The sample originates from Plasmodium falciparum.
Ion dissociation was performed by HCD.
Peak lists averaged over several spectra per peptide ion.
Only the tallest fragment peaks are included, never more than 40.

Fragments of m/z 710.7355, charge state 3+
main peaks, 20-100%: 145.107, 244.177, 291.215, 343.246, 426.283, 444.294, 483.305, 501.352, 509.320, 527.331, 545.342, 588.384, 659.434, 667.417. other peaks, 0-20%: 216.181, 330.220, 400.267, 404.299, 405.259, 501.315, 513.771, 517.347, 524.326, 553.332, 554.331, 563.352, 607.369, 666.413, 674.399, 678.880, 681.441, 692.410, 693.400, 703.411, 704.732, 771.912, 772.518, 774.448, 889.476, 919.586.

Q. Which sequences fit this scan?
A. (itraq4)-K(itraq4)LEIFQGHDADSPIK(itraq4)
Reliability: 99%

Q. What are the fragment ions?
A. intact tag 145.107; y1 291.215; b3++ 330.220; y2 404.299; y3 501.352; y8++ 513.771; b6++ 524.326; y4 588.384; b3 659.434; b9++ 678.880; y5 703.411; precursor-H2O+++ 704.732; b11++ 771.912; b4 772.518; y6 774.448; y7 889.476; b5 919.586

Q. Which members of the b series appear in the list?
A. b3, b4, b5, b6, b9 and b11.